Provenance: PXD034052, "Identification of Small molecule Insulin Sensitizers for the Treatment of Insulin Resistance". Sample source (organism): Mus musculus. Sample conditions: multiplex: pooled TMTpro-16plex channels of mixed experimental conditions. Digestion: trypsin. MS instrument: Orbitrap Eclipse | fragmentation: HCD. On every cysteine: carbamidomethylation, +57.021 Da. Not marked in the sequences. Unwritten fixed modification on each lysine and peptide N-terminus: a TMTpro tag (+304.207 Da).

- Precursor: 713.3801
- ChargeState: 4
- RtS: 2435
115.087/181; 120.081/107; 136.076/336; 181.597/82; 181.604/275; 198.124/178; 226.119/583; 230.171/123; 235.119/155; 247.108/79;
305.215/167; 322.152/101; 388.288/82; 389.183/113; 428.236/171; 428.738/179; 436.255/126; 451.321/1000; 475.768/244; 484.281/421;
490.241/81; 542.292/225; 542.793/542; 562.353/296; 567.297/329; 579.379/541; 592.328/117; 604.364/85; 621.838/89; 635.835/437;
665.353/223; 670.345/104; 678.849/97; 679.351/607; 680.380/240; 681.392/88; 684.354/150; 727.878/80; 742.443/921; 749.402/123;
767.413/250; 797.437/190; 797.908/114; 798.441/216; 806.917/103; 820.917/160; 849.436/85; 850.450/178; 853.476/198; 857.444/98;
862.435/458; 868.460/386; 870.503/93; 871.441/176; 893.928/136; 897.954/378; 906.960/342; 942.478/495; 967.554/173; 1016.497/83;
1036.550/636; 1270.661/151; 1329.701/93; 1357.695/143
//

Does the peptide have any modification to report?
The answer is no.

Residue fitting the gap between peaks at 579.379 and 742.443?
The gap amounts to 163.064; the matching residue is tyrosine (Y) at residue mass 163.063.

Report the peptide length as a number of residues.
Residue count: 20.

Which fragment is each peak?
ion	m/z
y1 +K	451.32
y2 +Q	579.38
y3 +Y	742.44
y4 +Q	870.50
y5 +P	967.55
y5²⁺	484.28
b1 +M	436.26
b2 +M	567.30
b3 +I	680.38
b4 +S	767.41
b5 +T	868.46
b7 +PA	1036.55
b9 +PH	1270.66
b9²⁺	635.84
b10 +S	1357.70
b10²⁺	679.35
b11²⁺ +P	727.88
b12²⁺ +W	820.92
b13²⁺ +T	871.44
b14²⁺ +A	906.96
b15²⁺ +A	942.48
y2-NH3	562.35
y4-NH3	853.48
y5-NH3²⁺	475.77
b4-H2O	749.40
b5-H2O	850.45
b10-H2O²⁺	670.35
b13-H2O²⁺	862.44
b14-H2O²⁺	897.95
a10	1329.70
internal-PQ-CO	198.12
internal-PQ	226.12
internal-PH	235.12
internal-PHS	322.15
internal-PQY	389.18
internal-PAPHS	490.24
immonium Y	136.08
intact tag	305.22

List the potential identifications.
1. MMISTPAPHSPWTAAPQYQK	0.99

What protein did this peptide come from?
N-acetylglucosamine-6-sulfatase (Gns, Q8BFR4), residues 219 to 238.

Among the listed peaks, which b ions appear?
b1, b2, b3, b4, b5, b7, b9, b10, b11, b12, b13, b14 and b15.

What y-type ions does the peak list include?
y1, y2, y3, y4 and y5.